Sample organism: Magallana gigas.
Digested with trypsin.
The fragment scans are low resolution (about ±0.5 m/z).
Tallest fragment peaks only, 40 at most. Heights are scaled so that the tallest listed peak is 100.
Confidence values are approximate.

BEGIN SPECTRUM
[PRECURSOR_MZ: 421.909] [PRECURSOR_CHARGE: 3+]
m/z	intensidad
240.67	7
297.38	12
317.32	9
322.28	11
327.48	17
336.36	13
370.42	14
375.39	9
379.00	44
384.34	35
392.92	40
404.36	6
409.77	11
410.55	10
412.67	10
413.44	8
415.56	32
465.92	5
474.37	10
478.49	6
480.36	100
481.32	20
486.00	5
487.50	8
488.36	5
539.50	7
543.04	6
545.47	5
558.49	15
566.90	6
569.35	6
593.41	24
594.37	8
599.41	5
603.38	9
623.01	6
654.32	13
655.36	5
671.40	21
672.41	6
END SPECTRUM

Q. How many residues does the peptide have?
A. 10 amino acid residues.

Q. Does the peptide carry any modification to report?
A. Modifications to report: none.

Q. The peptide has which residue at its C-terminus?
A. Lysine, K.

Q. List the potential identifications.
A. WKENLLYVAK
Confidence: 99%

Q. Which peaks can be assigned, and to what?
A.
  317.32 y3+
  480.36 y4+
  240.67 y4++
  593.41 y5+
  297.38 y5++
  539.50 y9++
  671.40 b5+
  336.36 b5++
  392.92 b6++
  474.37 b7++
  327.48 b5-H2O++
  481.32 y4+ iso1
  594.37 y5+ iso1
  672.41 b5+ iso1

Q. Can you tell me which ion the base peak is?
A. The peak at m/z 480.36 belongs to y4+, i.e. the last 4 residues (YVAK), charge 1+.